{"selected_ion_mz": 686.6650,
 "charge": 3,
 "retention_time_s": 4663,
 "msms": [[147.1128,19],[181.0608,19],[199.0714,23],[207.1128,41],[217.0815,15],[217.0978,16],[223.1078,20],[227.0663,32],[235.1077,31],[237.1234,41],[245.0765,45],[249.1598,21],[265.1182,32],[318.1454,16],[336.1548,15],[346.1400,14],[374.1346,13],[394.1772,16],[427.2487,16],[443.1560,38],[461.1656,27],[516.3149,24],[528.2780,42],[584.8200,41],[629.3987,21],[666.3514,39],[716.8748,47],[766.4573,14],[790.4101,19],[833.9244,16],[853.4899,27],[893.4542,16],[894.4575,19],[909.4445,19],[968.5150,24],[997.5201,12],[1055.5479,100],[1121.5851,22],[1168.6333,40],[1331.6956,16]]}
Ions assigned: y1 +K (147.1128), y4 +QQI (516.3149), y5 +I (629.3987), y6 +H (766.4573), y7 +S (853.4899), y7 2+ (427.2487), y8 +D (968.5150), y9 +S (1055.5479), y9 2+ (528.2780), y10 +I (1168.6333), y10 2+ (584.8200), y11 +Y (1331.6956), y11 2+ (666.3514), y12 2+ +T (716.8748), y13 2+ +F (790.4101), y14 2+ +S (833.9244), b2 +ED (245.0765), b2-H2O (227.0663), b3-H2O (374.1346), b4-H2O (461.1656), a2 (217.0815), internal FS-CO (207.1128), internal FS-H2O (217.0978), internal FS (235.1077), internal TY-CO (237.1234), internal TY (265.1182), internal SFT-H2O (318.1454), internal SFT (336.1548)
Sequence: EDFSFTYISDSHIQQIK - 0.99
Mods: none
Mass error: -0.5 ppm
Explained intensity: 78%
Cleavages seen: 13 of 16
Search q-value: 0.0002

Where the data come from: Sample species: Methylocystis hydrogenophila. The sample: strain: SC2; material: cells. Digestion of the proteins employed trypsin. Spectra from Q Exactive.